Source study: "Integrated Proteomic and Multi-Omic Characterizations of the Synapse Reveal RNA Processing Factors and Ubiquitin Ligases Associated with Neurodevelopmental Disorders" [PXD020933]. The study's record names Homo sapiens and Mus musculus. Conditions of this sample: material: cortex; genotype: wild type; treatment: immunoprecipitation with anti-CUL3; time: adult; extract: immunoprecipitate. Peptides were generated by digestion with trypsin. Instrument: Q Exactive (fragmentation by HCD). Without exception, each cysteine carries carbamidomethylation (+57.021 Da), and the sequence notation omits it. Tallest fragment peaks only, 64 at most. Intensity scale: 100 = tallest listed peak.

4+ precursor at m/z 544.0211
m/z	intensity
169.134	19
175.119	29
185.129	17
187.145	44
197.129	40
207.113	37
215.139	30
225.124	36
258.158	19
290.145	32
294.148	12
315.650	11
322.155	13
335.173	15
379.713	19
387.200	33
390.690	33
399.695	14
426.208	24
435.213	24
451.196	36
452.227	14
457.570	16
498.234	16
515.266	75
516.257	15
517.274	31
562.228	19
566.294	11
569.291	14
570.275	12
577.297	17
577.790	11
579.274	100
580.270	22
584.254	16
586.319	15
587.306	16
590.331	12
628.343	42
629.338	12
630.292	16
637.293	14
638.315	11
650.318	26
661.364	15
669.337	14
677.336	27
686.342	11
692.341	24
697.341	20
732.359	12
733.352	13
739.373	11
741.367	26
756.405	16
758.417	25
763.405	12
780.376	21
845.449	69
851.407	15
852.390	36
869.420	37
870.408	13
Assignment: KTLEDEAKTHEAQIQEM[+15.9949]R
Match confidence: 99%
Runners-up: -
Modifications: oxidation on M17 | Calculated mass: 2172.0481 Da | Matched intensity: 30% | Source protein: Myosin-9 (Myh9, Q8VDD5) | Protein positions: 1174-1191 | Precursor neutral mass: 2172.055 Da | Stretches of unproven order: K1-D5, E6-T9, E11-A12, I14-Q15
Identified fragments: 175.119 = y(1); 322.155 = y(2); 451.196 = y(3); 692.341 = y(5); 579.274 = y(9)++; 587.306 = b(5); 577.297 = b(10)++; 677.336 = b(12)++; 741.367 = b(13)++; 258.158 = y(2)-CH4SO; 387.200 = y(3)-CH4SO; 562.228 = y(4)-NH3; 628.343 = y(5)-CH4SO; 756.405 = y(6)-CH4SO; 569.291 = b(5)-H2O; 570.275 = b(5)-NH3; 732.359 = b(13)-H2O++